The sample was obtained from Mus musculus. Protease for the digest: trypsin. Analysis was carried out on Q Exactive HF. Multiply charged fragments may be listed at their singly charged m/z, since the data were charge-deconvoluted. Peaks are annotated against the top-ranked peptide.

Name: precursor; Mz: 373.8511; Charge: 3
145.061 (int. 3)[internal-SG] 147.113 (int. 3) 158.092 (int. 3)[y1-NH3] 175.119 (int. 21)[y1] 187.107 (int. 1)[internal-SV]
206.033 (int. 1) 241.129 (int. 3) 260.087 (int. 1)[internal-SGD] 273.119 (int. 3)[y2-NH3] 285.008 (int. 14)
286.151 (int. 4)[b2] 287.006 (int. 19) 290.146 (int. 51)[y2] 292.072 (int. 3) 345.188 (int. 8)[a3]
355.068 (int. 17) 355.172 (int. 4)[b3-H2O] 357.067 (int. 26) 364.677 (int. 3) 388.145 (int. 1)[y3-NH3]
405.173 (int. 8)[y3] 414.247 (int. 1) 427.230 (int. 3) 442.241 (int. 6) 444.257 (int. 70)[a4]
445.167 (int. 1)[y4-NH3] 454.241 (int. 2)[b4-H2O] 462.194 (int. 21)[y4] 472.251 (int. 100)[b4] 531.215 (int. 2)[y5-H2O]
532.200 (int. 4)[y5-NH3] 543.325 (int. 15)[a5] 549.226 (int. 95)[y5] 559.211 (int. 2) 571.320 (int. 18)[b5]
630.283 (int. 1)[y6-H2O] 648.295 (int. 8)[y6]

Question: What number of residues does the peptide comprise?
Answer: Residues: 10.

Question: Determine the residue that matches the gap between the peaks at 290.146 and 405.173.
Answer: Subtraction gives 115.027, which matches the residue mass of aspartate (D) (115.027).

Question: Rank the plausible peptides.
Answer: {"RESVVSGDDR": "almost certain, 99%"}

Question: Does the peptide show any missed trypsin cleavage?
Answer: The number of missed sites is 1: after R1.

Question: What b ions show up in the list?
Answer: b2, b4 and b5.